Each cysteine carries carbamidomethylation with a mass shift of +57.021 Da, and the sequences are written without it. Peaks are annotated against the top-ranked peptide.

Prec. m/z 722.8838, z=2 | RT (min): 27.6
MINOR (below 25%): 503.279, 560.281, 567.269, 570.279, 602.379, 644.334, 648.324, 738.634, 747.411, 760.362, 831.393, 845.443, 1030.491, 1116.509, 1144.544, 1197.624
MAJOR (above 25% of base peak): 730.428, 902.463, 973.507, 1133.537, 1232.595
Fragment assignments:
730.428,y7
845.443,y8
902.463,y9
973.507,y10
1133.537,y11
567.269,y11++
1232.595,y12
1116.509,y11-NH3
Best match: LVVCAGDGAVQSLR - highly likely
Molecular formula: C60H105N19O20S; Mass error: +1.8 ppm; Bond coverage: 6 of 13; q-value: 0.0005; Precursor neutral mass: 1443.753 Da

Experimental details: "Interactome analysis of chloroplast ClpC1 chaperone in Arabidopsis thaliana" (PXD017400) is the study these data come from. Sample source (organism): Arabidopsis thaliana. The sample: material: rosette leaf, StrepTactin affinity eluate. Cleavage enzyme: trypsin. The spectra were recorded on Q Exactive.